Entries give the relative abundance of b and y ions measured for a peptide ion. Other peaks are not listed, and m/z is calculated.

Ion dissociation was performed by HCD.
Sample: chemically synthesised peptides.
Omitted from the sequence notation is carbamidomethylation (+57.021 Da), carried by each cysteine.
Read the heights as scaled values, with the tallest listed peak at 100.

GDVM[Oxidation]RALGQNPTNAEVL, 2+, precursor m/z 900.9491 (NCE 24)
132.102 = 5 <y1>
231.170 = 21 <y2>
272.124 = 1 <b3>
360.213 = 5 <y3>
419.159 = 2 <b4>
431.250 = 4 <y4>
529.756 = 3 <b10 2+>
545.293 = 3 <y5>
575.261 = 6 <b5>
578.282 = 3 <b11 2+>
628.806 = 9 <b12 2+>
646.298 = 16 <b6>
685.828 = 20 <b13 2+>
721.346 = 93 <b14 2+>
743.393 = 40 <y7>
759.382 = 59 <b7>
785.868 = 100 <b15 2+>
816.403 = 10 <b8>
835.402 = 67 <b16 2+>
857.436 = 13 <y8>
944.462 = 45 <b9>
985.495 = 2 <y9>
1042.516 = 10 <y10>
1058.505 = 88 <b10>
1155.600 = 4 <y11>
1256.605 = 17 <b12>
1370.648 = 14 <b13>
1382.739 = 2 <y13>
1441.685 = 11 <b14>
1570.728 = 8 <b15>

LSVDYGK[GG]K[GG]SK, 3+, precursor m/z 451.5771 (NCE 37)
147.113 = 18 <y1>
201.123 = 35 <b2>
234.145 = 38 <y2>
359.714 = 19 <y4 2+>
388.225 = 12 <y5 2+>
415.219 = 4 <b4>
469.756 = 23 <y6 2+>
476.283 = 100 <y3>
527.270 = 10 <y7 2+>
576.804 = 3 <y8 2+>
620.320 = 2 <y9 2+>
718.421 = 52 <y4>
775.442 = 75 <y5>
938.505 = 31 <y6>
1053.532 = 42 <y7>

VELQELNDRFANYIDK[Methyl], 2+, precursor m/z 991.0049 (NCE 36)
161.128 = 73 <y1>
229.118 = 100 <b2>
276.155 = 63 <y2>
342.202 = 17 <b3>
389.239 = 26 <y3>
470.261 = 9 <b4>
520.780 = 10 <y8 2+>
552.303 = 24 <y4>
599.304 = 10 <b5>
658.336 = 2 <b11 2+>
666.346 = 14 <y5>
691.857 = 17 <y11 2+>
715.357 = 2 <b12 2+>
737.383 = 12 <y6>
756.378 = 9 <y12 2+>
796.889 = 3 <b13 2+>
820.407 = 12 <y13 2+>
876.949 = 56 <y14 2+>
884.451 = 11 <y7>
941.457 = 24 <b8>
1040.552 = 26 <y8>
1097.559 = 8 <b9>
1155.579 = 4 <y9>
1244.627 = 3 <b10>
1269.622 = 12 <y10>
1315.664 = 7 <b11>
1382.706 = 12 <y11>
1429.707 = 20 <b12>
1511.749 = 11 <y12>
1592.770 = 18 <b13>
1752.891 = 3 <y14>
1820.881 = 16 <b15>

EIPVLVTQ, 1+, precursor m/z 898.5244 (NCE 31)
147.076 = 22 <y1>
243.134 = 23 <b2>
248.124 = 80 <y2>
340.187 = 35 <b3>
439.255 = 100 <b4>
552.339 = 50 <b5>
651.408 = 29 <b6>
656.398 = 75 <y6>

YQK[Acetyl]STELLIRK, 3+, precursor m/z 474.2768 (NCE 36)
147.113 = 5 <y1>
265.195 = 11 <y4 2+>
292.129 = 18 <b2>
303.214 = 20 <y2>
321.737 = 6 <y5 2+>
416.298 = 72 <y3>
436.782 = 2 <y7 2+>
462.235 = 33 <b3>
480.298 = 5 <y8 2+>
529.382 = 100 <y4>
549.267 = 4 <b4>
565.351 = 5 <y9 2+>
642.466 = 63 <y5>
650.314 = 3 <b5>
771.509 = 22 <y6>
779.357 = 5 <b6>
872.556 = 21 <y7>
959.588 = 31 <y8>
1129.694 = 1 <y9>

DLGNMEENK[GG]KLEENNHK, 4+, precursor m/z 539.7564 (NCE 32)
147.113 = 63 <y1>
229.118 = 44 <b2>
284.172 = 11 <y2>
286.140 = 9 <b3>
442.217 = 10 <y7 2+>
506.265 = 17 <y8 2+>
512.258 = 20 <y4>
531.223 = 12 <b5>
586.281 = 21 <y13 3+>
624.295 = 15 <y14 3+>
627.333 = 9 <y9 2+>
641.300 = 22 <y5>
643.302 = 38 <y15 3+>
684.355 = 32 <y10 2+>
748.876 = 58 <y11 2+>
770.343 = 41 <y6>
813.398 = 100 <y12 2+>
878.918 = 53 <y13 2+>
883.427 = 33 <y7>
1011.522 = 17 <y8>

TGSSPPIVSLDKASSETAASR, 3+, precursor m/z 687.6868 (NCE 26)
159.076 = 11 <b2>
246.108 = 4 <b3>
333.140 = 3 <b4>
504.259 = 2 <y10 2+>
505.273 = 2 <y5>
618.315 = 1 <y12 2+>
634.315 = 2 <y6>
661.831 = 11 <y13 2+>
711.365 = 7 <y14 2+>
721.348 = 3 <y7>
767.907 = 3 <y15 2+>
808.380 = 5 <y8>
816.434 = 37 <y16 2+>
864.960 = 100 <y17 2+>
879.417 = 4 <y9>
908.476 = 29 <y18 2+>
951.992 = 26 <y19 2+>
980.503 = 11 <y20 2+>
1007.512 = 2 <y10>
1122.539 = 2 <y11>
1322.655 = 2 <y13>